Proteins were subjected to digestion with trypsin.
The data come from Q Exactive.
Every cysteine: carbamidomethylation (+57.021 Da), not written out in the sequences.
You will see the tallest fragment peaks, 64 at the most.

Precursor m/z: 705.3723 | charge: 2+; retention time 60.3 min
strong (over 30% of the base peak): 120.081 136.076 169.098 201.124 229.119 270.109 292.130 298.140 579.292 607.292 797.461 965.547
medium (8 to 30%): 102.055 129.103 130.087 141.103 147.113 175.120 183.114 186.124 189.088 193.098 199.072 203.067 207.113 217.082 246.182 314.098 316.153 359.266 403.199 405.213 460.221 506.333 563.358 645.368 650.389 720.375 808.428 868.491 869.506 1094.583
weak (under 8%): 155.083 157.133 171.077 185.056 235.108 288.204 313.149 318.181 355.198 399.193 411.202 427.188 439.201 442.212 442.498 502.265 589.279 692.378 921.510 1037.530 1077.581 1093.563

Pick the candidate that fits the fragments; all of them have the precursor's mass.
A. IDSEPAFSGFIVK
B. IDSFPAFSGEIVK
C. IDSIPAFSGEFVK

Option A. Matched b and y ions stand at 12 for A, 6 for B and 5 for C.

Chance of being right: 99%
Assignments: 102.055: imm E, 120.081: imm F, 129.103: y1-H2O, 130.087: y1-NH3, 141.103: int PA-CO, 147.113: y1, 169.098: int PA, 185.056: int DS-H2O, 189.088: int SE-CO, 199.072: int SE-H2O, 201.124: a2, 203.067: int DS, 207.113: int FS-CO, 217.082: int SE, 229.119: b2, 235.108: int FS, 246.182: y2, 292.130: int FSG, 298.140: b3-H2O, 316.153: b3, 318.181: int GFI, 359.266: y3, 403.199: int PAFS, 405.213: int SGFI, 427.188: b4-H2O, 439.201: int FSGF, 460.221: int PAFSG, 506.333: y4, 563.358: y5, 607.292: int PAFSGF, 650.389: y6, 797.461: y7, 868.491: y8, 965.547: y9, 1094.583: y10